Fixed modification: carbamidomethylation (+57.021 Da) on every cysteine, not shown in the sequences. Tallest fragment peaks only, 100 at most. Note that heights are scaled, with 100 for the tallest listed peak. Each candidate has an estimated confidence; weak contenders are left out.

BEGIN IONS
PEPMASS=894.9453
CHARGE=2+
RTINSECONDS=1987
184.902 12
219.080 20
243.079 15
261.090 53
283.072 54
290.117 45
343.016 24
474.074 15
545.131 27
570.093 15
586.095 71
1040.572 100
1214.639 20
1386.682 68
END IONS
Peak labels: y(9) 1040.572, y(11) 1214.639, y(13) 1386.682, b(2) 219.080, b(3) 290.117
Proposed peptide: AM[Oxidation]ALGDSSPQTTEPVLR 90%
Elemental formula: C74H125N21O28S
Precursor mass error: +2.1 ppm
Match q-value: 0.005
Precursor neutral mass: 1787.876 Da
Order taken from the database: A1-M2, G5-D6, P9-R17

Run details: Protease: trypsin. Recorded with HCD fragmentation (instrument: Orbitrap Fusion Lumos).